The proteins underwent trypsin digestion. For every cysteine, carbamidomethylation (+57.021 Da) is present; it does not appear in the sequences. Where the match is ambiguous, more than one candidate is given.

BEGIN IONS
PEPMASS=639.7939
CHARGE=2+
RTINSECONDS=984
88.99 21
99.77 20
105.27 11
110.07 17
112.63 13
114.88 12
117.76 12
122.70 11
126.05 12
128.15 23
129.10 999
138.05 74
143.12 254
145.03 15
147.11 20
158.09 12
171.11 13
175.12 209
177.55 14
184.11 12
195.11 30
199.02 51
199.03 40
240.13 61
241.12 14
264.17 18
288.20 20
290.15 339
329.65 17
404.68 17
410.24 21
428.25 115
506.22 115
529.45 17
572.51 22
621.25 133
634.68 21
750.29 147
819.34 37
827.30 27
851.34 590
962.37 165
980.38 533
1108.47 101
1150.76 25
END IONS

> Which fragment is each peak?
143.12 [a2] | 158.09 [y1-NH3] | 171.11 [b2] | 175.12 [y1] | 290.15 [y2] | 410.24 [b4-H2O] | 428.25 [b4] | 506.22 [y4] | 621.25 [y5] | 750.29 [y6] | 851.34 [y7] | 962.37 [y8-H2O] | 980.38 [y8] | 1108.47 [y9]

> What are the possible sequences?
GIKETEDTDDR, 0.99

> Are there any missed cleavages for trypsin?
Count: 1. Location: after K3.

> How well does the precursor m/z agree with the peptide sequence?
The theoretical m/z is 639.7940, which gives an error of -0.2 ppm.

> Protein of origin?
Basement membrane-specific heparan sulfate proteoglycan core protein (A0A5K4F322), residues 4850 to 4860 (not unique: other genes encoding it, 1).

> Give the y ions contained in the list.
y1, y2, y4, y5, y6, y7, y8 and y9.